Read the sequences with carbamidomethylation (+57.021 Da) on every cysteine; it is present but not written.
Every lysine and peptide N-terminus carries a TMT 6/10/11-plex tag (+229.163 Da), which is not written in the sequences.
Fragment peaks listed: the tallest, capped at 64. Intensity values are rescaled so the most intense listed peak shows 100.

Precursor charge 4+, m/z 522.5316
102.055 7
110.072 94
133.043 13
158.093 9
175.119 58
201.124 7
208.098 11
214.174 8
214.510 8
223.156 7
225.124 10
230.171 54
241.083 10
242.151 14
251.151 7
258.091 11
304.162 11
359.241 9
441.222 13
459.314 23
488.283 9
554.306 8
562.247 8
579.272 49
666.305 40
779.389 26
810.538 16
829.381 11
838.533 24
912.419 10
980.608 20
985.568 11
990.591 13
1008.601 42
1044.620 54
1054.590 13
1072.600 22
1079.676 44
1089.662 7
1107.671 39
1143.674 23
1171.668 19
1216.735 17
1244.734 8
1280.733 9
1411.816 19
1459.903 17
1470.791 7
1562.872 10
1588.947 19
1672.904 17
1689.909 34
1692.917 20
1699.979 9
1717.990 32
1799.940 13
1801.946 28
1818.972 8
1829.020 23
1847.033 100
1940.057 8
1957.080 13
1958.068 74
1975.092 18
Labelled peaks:
- y1, 175.119
- y4, 579.272
- y5, 666.305
- y6, 779.389
- b3, 838.533
- b4, 985.568
- b5, 1072.600
- b6, 1171.668
- y1-NH3, 158.093
- y4-NH3, 562.247
- b5-CH4SO, 1008.601
- b5-H2O, 1054.590
- b6-CH4SO, 1107.671
- b7-CH4SO, 1244.734
- a3, 810.538
- a6, 1143.674
- imm. H, 110.072
- imm. C(cam), 133.043
- cleaved tag, 230.171
Match: HKNM[Oxidation]SVHLSPCFR
P(correct): 0.99
Monoisotopic mass: 2086.0970 Da; Mass error: +0.1 ppm; Intensity explained: 41%; Cleavages seen: 8 of 12; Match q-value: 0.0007; Residues the ladder does not order: H1-N3, P10-F12

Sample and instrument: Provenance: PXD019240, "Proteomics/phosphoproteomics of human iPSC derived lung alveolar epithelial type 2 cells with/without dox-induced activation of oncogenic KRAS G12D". Origin (species): Homo sapiens. Conditions of this sample: strain: iPSC line with NKX2-1 GFP and SFTPC tdTomato reporters; material: iPSC-derived alveolar epithelial type 2 cells; genotype: doxycycline-inducible KRAS G12D in AAVS1; extract: whole proteome; tmt mix: doxycycline vs vehicle. Proteolytic enzyme: trypsin. Analysis was carried out on Q Exactive HF-X. Charge deconvolution was applied to those fragments whose charge was readable.